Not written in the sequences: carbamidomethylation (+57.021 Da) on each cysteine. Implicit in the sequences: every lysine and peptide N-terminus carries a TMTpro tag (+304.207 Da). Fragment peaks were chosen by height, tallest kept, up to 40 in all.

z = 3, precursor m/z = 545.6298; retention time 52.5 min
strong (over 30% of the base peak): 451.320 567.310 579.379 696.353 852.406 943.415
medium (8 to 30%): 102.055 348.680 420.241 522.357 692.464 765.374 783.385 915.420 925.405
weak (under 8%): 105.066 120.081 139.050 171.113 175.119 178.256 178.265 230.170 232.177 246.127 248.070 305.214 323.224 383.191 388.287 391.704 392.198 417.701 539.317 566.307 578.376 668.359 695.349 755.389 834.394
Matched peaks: 451.320 = y1 +K, 522.357 = y2 +A, 579.379 = y3 +G, 692.464 = y4 +L, 420.241 = b1 +D, 567.310 = b2 +F, 696.353 = b3 +E, 783.385 = b4 +S, 943.415 = b5 +C, 765.374 = b4-18, 925.405 = b5-18, 539.317 = a2, 668.359 = a3, 755.389 = a4, 915.420 = a5, 171.113 = internal LG, 248.070 = internal SC, 102.055 = immonium E, 120.081 = immonium F, 305.214 = intact tag
First choice: DFESCLGAK
Probability correct: 99%
Runners-up: none in contention
Precursor mass error: +2.7 ppm; Intensity explained: 79%; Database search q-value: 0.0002; Residues whose order the peaks leave open: none

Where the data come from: The sample was obtained from Mus musculus. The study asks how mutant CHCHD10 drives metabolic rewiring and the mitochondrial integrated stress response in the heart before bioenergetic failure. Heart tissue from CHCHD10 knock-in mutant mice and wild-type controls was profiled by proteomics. Recorded for this sample: material: heart. Proteolysis was carried out with trypsin. The fragmentation method was HCD, and the measurements were made on Orbitrap Fusion Lumos.